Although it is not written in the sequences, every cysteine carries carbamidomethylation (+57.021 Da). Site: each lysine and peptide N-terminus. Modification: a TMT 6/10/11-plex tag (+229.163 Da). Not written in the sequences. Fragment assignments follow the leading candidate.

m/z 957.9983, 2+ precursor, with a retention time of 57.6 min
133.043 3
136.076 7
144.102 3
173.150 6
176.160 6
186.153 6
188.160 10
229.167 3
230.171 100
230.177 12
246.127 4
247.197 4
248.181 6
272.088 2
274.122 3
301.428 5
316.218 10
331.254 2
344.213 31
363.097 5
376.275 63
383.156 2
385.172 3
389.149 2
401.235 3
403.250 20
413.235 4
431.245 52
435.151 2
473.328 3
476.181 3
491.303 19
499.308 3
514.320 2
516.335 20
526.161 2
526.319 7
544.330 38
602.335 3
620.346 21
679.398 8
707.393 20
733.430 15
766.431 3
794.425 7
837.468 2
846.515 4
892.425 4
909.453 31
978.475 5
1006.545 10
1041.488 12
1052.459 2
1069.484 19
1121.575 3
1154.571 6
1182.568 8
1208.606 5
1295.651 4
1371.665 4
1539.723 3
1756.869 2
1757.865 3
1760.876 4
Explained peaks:
y1 +K	376.275
y2 +D	491.303
y3 +E	620.346
y4 +I	733.430
y5 +I	846.515
y6 +C	1006.545
y7 +D	1121.575
y8 +S	1208.606
y9 +Y	1371.665
b1 +N	344.213
b2 +S	431.245
b3 +L	544.330
b4 +Y	707.393
b5 +S	794.425
b6 +D	909.453
b7 +C	1069.484
b8 +I	1182.568
b9 +I	1295.651
b11 +ED	1539.723
y3-H2O	602.335
b2-H2O	413.235
b3-H2O	526.319
b6-NH3	892.425
b7-NH3	1052.459
a1	316.218
a2	403.250
a3	516.335
a4	679.398
a5	766.431
a7	1041.488
a8	1154.571
internal CI-CO	246.127
internal CI	274.122
internal SDC	363.097
internal DCI	389.149
internal SDCI	476.181
internal YSDC	526.161
C(cam) immonium	133.043
Y immonium	136.076
intact tag	230.171
Candidate: NSLYSDCIIEDK
Reliability: 0.99
Other possibilities: n/a
Modifications: only the fixed ones
Molecular formula: C77[13C]8H137N17[15N]2O28S
Calculated mass: 1913.9810 Da
Precursor error: +0.5 ppm
From protein: Isoform 3 of SH3 and multiple ankyrin repeat domains protein 2 (Shank2, Q80Z38-3)
Protein positions: 25-36
Precursor neutral mass: 1913.982 Da

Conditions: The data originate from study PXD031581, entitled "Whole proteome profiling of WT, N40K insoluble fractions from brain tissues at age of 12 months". Biological source: Mus musculus. Conditions of this sample: run type: fraction series; material: hippocampus; time: 12 months of age; extract: RIPA-insoluble fraction (8 M urea, 2% SDS); tmt mix: wild type and N40K transgenic; fraction: 35. enzyme=trypsin. Run on Q Exactive HF, fragmented with HCD.